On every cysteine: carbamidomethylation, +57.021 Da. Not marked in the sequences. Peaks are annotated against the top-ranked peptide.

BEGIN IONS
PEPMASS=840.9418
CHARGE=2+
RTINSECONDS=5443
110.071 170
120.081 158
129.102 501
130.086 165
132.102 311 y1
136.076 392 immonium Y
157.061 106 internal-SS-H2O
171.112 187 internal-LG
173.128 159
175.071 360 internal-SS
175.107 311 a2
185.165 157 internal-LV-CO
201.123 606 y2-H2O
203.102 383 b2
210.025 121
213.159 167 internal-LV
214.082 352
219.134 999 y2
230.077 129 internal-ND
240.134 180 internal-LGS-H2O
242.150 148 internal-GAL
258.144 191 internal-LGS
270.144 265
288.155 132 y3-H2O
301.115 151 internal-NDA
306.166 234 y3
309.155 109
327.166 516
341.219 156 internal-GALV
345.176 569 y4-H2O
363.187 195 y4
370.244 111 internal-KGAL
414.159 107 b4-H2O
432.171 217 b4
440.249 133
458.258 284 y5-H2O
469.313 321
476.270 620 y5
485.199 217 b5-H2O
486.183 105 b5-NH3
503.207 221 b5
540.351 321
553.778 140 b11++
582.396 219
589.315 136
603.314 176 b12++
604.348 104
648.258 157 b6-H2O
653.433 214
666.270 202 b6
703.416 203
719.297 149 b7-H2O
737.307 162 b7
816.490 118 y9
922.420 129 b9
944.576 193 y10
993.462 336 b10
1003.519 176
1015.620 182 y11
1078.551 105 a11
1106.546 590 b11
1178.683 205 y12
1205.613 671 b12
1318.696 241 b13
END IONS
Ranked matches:
1) TTNDAYAKGALVLGSSL, probability 99%
Mods: none
Elemental formula: C73H121N19O26
Calculated monoisotopic mass: 1679.8730 Da
Precursor mass error: -2.4 ppm
Explained intensity: 73%
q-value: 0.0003
Protein match: Glycogenin-1 (GYG1, P46976)
Protein's organism: Homo sapiens
Precursor neutral mass: 1679.869 Da
Order not fixed by the main ion series: N3-D4

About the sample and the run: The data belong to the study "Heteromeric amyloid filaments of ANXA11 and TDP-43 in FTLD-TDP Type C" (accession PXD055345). Biological source: Homo sapiens. Conditions of this sample: material: prefrontal cortex, sarkosyl-insoluble filament extract; clinical group: FTLD-TDP type C; extract: sarkosyl-insoluble, chymotrypsin digest; fraction: 1. The sample was digested using chymotrypsin. For these measurements the instrument was Q Exactive Plus and fragmentation was done by HCD.